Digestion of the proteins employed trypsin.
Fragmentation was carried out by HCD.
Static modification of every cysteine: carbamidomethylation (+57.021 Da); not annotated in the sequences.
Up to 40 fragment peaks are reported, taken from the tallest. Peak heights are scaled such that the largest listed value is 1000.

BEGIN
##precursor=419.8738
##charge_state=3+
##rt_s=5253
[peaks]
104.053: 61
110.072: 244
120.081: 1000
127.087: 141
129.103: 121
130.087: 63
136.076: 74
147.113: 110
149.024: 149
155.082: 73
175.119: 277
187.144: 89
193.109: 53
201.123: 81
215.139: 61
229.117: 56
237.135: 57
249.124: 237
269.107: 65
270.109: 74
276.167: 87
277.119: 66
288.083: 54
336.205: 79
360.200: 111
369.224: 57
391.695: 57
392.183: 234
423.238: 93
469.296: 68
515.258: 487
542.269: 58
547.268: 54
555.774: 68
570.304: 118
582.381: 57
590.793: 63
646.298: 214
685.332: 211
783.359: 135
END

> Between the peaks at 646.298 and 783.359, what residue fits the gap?
The step is 137.061; histidine (H) has residue mass 137.059 and matches it.

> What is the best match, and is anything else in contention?
FEVVHMPQDR
Estimated confidence: very high

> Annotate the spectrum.
104.053: M immonium, 110.072: H immonium, 120.081: F immonium, 175.119: y1, 201.123: internal EV-CO, 229.117: internal EV, 237.135: internal VH, 249.124: a2, 269.107: internal HM, 277.119: b2, 336.205: internal VVH, 392.183: y6++, 515.258: y4, 555.774: y9++, 646.298: y5, 783.359: y6

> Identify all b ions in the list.
b2.

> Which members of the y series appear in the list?
y1, y4, y5, y6 and y9.

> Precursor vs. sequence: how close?
Since the calculated m/z is 419.8730, the error works out to +1.9 ppm.